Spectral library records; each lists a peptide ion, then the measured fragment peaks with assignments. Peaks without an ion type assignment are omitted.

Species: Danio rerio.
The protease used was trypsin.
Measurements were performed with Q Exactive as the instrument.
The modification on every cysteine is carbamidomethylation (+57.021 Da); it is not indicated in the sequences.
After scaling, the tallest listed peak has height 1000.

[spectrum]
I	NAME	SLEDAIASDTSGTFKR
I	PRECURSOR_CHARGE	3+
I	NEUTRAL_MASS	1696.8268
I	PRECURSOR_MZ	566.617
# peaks
120.081 416 [immonium F]
157.133 121 [int. AI-CO]
159.076 83 [int. AS]
173.128 1000 [a2]
175.119 180 [y1]
185.128 74 [int. AI]
187.071 38 [int. DA]
189.086 42 [int. TS]
201.123 281 [b2]
215.139 81 [int. LE-CO]
217.082 64 [int. DT]
227.066 38 [int. ED-H2O]
243.133 53 [int. LE]
245.076 98 [int. ED]
298.102 59 [int. EDA-H2O]
300.155 59 [int. DAI]
316.113 196 [int. EDA]
499.747 72 [y9++]
526.261 37 [y10-H2O++]
535.267 99 [y10++]
608.349 80 [y5]
695.381 130 [y6]
796.429 154 [y7]
911.457 98 [y8]
998.488 282 [y9]
1051.514 39 [y10-H2O]
1069.525 332 [y10]
Estimated probability: 0.99